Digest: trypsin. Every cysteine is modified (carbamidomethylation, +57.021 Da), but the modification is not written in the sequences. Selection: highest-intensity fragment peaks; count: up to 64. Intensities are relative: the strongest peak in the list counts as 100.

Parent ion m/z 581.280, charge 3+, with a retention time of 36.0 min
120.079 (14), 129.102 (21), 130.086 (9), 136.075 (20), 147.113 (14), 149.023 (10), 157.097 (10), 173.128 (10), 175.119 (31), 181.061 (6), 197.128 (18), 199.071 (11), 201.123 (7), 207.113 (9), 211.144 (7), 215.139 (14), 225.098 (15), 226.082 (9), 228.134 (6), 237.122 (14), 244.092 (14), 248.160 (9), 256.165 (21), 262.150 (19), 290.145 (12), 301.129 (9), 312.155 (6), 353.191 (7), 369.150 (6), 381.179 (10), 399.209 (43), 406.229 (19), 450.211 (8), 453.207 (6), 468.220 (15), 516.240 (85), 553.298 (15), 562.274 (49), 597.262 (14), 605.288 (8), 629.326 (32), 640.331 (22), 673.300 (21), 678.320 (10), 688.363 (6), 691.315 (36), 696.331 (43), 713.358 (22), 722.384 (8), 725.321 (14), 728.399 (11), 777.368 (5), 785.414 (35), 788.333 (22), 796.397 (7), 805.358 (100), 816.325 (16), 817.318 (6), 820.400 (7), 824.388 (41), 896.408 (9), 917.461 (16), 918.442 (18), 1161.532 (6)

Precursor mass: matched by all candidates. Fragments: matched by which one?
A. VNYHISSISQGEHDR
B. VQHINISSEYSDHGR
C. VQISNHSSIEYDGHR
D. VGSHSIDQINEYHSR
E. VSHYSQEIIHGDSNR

It's D: VGSHSIDQINEYHSR. How many b and y ions does each candidate match? 2 for A, 2 for B, 2 for C, 12 for D and 1 for E.

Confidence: 99%
Fragment ions: 175.12: y_1 | 262.15: y_2 | 399.21: y_3 | 562.27: y_4 | 691.32: y_5 | 805.36: y_6 | 918.44: y_7 | 1161.53: y_9 | 157.10: b_2 | 468.22: b_5 | 696.33: b_7 | 824.39: b_8 | 673.30: y_5-H2O | 788.33: y_6-NH3 | 450.21: b_5-H2O | 678.32: b_7-H2O | 129.10: a_2 | 796.40: a_8 | 173.13: int(SI-CO) | 201.12: int(SI) | 225.10: int(SH) | 228.13: int(IN) | 244.09: int(DQ) | 301.13: int(YH) | 369.15: int(GSHS) | 453.21: int(HSID) | 136.08: imm Y